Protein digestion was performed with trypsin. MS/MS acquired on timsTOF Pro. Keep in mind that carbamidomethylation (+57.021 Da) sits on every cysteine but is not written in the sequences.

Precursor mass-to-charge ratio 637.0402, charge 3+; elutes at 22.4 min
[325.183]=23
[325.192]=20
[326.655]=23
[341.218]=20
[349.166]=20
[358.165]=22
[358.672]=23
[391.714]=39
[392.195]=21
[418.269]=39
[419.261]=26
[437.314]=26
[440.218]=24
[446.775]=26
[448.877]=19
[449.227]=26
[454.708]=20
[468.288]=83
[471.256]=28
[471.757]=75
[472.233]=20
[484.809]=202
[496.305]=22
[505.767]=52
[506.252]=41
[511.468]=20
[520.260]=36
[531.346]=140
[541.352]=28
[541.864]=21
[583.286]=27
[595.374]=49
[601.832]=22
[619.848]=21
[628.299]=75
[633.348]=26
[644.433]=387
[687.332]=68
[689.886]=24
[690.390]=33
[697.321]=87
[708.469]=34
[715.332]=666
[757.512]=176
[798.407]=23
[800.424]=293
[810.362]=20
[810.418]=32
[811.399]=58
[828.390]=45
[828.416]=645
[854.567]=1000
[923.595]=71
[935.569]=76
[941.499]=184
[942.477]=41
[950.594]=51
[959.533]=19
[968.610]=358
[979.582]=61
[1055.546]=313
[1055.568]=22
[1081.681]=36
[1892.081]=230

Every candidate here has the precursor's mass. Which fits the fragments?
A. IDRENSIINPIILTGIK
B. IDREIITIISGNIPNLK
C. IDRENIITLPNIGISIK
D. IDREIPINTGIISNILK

Best fit: A

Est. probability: 99%
Annotation:
internal INP	325.18
internal IIN	341.22
b6-H2O++	349.17
b6++	358.17
y4	418.27
internal PIIL	437.31
b8++	471.26
y9++	484.81
y5	531.35
y10++	541.35
b5	628.30
b11++	633.35
y6	644.43
b12++	689.89
b12++ isotope	690.39
b6-H2O	697.32
b6	715.33
y7	757.51
a7	800.42
b7-H2O	810.42
b7-NH3	811.40
b7	828.42
y8	854.57
b8	941.50
y9-H2O	950.59
y9	968.61
b9	1055.55
y10	1081.68